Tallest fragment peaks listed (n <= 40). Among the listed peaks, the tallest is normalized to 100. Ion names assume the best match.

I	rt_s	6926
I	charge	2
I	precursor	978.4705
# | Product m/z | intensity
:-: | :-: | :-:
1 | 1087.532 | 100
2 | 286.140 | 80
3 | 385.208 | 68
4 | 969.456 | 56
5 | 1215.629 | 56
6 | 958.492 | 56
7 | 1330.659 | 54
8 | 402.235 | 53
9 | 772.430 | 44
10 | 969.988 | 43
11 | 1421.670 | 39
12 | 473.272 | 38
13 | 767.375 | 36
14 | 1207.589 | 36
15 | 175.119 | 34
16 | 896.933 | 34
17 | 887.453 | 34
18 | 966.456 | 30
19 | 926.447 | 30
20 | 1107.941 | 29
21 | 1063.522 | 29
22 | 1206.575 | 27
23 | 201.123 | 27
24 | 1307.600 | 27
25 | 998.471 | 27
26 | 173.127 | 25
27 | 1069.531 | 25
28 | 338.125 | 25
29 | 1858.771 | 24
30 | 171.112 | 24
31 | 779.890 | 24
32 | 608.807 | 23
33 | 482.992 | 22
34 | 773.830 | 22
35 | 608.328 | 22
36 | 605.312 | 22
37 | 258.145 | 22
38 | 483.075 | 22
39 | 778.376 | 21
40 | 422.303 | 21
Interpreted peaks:
mz,ion
175.119,y1
286.140,internal-DAV
772.430,y7
779.890,y14++
887.453,y8
896.933,y16++
958.492,y9
969.456,p-H2O++
1069.531,y10-H2O
1087.532,y10
1215.629,y11
1330.659,y12
Potential peptides:
1. YSFDLDKEADAVEQAVR, probability 99%
Calculated mass: 1954.9272 Da | Explained intensity: 42% | Protein match: 3-isopropylmalate dehydrogenase (leuB, C0CZM4) | Neutral mass: 1954.926 Da | Order not shown by the fragments: S2-F3, D4-L5, A11-V16

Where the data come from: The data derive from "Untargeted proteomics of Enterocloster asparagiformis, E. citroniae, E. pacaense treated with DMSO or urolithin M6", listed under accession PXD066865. The sample: material: cell lysate; treatment: vehicle (DMSO); time: 4 h. The digesting enzyme was trypsin. MS used: Orbitrap Fusion.